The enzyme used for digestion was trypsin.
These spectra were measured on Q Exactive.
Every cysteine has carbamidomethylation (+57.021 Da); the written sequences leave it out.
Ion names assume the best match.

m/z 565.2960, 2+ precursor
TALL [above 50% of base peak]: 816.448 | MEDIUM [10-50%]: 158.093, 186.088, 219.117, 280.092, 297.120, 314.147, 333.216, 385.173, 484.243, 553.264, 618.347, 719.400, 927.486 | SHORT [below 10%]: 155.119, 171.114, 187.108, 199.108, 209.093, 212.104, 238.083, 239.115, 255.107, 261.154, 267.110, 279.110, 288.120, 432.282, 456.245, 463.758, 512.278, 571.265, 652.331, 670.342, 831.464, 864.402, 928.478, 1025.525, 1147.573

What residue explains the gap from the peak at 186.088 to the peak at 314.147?
It works out to 128.059, which fits glutamine (Q) (residue mass 128.059).

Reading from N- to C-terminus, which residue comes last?
It is lysine (K).

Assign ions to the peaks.
y3 333.22
y4 432.28
y6 618.35
y7 719.40
y8 816.45
b2 186.09
b3 314.15
y9-NH3 927.49
b3-NH3 297.12
a2 158.09
int(PT-CO) 171.11
int(VS) 187.11
int(PT) 199.11
int(TGE) 288.12
int(PTGE) 385.17
int(PTGEV) 484.24

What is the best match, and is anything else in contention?
NAQPTGEVSVK
Confidence in the match: confident

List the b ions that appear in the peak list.
b2 and b3.

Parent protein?
glutamate synthase (ferredoxin) (THAPSDRAFT_29861, B8CBI7, Thalassiosira pseudonana), residues 1025 to 1035.

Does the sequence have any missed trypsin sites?
Zero.

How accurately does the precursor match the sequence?
The error is 0.0 ppm, given a calculated m/z of 565.2960.